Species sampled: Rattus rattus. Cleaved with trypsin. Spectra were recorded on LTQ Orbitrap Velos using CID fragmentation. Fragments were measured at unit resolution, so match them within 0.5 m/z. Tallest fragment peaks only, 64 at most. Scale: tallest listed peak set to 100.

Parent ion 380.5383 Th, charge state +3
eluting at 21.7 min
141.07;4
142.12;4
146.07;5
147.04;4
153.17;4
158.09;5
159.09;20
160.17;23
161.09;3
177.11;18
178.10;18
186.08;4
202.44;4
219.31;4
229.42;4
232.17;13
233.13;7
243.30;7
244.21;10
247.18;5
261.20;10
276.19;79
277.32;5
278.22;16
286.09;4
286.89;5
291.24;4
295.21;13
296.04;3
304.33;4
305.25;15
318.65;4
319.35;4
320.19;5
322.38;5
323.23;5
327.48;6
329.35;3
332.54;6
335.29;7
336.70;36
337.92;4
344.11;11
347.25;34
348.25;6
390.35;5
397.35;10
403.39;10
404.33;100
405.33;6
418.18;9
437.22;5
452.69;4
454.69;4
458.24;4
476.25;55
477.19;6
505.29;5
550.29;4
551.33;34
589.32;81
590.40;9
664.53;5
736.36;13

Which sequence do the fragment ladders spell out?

Precursor record: m/z 380.5383 | charge 3+ | neutral mass 1138.593 Da.

y ions read from the C-terminal end; the starting point is water plus a proton (19.018):
y2 232.17: +213.15 = tentatively G + R, or N + V, order unknown
y3 347.25: +115.08 = D
y4 476.25: +129.00 = E
y5 589.32: +113.07 = L/I
y6 736.36: +147.04 = perhaps F, or M(+15.99)
Delta mass, final y ion to intact peptide (MH+): 403.24 = V with the terminal +304.21

b ladder (N-terminus first), start = proton (1.007):
b1 404.33: +403.32 = V with the terminal +304.21
b2 551.33: +147.00 = perhaps F, or M(+15.99)
b3 664.53: +113.20 = L/I

These steps get as far as [iTRAQ8plex]-V<147.00>LED<213.15>, leaving the gaps open. I and L are not distinguished.

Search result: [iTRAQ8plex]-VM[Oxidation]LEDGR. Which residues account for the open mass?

147.00: M[Oxidation], 147.035 by calculation
213.15: GR, 213.123 by calculation
Peptide mass: 1138.596 Da (calculated).

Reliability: 0.99
Fragment assignments: b1 404.33, y5 589.32, b2++ 276.19, y4 476.25, b2 551.33, y3 347.25, y6 736.36, y2 232.17, y5++ 295.21, b4++ 397.35, y5 iso1 590.40, b1 iso1 405.33, y4 iso1 477.19, y1-NH3 158.09, b3 664.53